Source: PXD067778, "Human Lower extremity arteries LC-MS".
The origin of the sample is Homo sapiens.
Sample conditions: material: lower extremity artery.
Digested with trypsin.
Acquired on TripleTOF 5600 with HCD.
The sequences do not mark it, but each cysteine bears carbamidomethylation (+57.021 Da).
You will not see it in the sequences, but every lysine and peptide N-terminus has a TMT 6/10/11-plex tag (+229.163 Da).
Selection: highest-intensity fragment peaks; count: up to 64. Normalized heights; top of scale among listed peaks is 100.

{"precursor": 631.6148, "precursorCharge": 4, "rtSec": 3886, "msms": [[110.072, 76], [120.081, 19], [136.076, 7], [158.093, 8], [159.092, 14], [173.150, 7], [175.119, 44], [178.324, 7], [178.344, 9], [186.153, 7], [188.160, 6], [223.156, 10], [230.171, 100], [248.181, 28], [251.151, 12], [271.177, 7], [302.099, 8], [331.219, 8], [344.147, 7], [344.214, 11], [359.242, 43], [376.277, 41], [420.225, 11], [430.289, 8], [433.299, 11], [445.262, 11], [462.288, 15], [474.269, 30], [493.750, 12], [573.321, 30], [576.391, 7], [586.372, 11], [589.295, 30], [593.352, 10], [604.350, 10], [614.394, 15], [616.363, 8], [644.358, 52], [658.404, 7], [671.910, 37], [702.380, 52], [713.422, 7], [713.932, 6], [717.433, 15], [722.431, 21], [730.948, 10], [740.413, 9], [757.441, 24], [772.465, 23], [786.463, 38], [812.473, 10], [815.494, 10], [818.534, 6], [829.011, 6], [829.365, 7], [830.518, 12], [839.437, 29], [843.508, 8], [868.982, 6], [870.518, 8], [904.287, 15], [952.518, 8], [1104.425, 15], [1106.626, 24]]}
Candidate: NTQAILKDTQLHLDDALR
Conf.: secure, 99%
Chemical formula: C104[13C]8H189N29[15N]2O34
Calculated mass: 2522.4222 Da
Error: +3.1 ppm
Source protein: Myosin-1 (MYH1, P12882)
Residues: 1649-1666
Species: Homo sapiens
Residues the ladder does not order: L6-K7, A16-L17
Peak assignments:
110.072 Imm-H
158.093 y1-NH3
175.119 y1
223.156 internal LH-CO
230.171 intact tag
251.151 internal LH
271.177 y2-NH3
302.099 internal DDA
344.147 internal LDD
344.214 b1
359.242 y3
420.225 y7++
445.262 b2
474.269 y4
573.321 b3
589.295 y5
614.394 b7++
616.363 a4
644.358 b4
671.910 b8++
702.380 y6
713.422 b9-H2O++
722.431 b9++
740.413 b5-NH3
757.441 b5
786.463 b10++
839.437 y7
952.518 y8